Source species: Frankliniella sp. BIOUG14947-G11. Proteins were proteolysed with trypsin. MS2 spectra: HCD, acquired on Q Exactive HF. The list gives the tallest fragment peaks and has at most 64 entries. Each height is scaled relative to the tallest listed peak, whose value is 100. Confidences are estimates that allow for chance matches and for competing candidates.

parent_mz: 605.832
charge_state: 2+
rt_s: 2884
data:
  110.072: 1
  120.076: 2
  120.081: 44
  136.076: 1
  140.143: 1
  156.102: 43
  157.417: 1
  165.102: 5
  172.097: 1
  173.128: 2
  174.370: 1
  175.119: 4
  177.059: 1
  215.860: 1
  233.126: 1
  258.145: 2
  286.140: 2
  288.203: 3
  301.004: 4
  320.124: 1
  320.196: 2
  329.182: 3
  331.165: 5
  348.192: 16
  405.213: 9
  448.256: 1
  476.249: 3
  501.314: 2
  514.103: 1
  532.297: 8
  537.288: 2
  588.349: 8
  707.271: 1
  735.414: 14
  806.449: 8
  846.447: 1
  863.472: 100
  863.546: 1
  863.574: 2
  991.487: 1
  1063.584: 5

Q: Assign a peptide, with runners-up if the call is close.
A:
1. FK(+72.02)GAFSNVLR 90%

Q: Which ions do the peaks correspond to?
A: {"120.081": "imm(F)", "175.119": "y1", "258.145": "internal K(+72.02)G", "288.203": "y2", "320.196": "a2", "329.182": "internal K(+72.02)GA", "331.165": "b2-NH3", "348.192": "b2", "405.213": "b3", "448.256": "a4", "476.249": "b4", "501.314": "y4", "532.297": "y9++", "588.349": "y5", "735.414": "y6", "806.449": "y7", "846.447": "y8-NH3", "863.472": "y8", "1063.584": "y9"}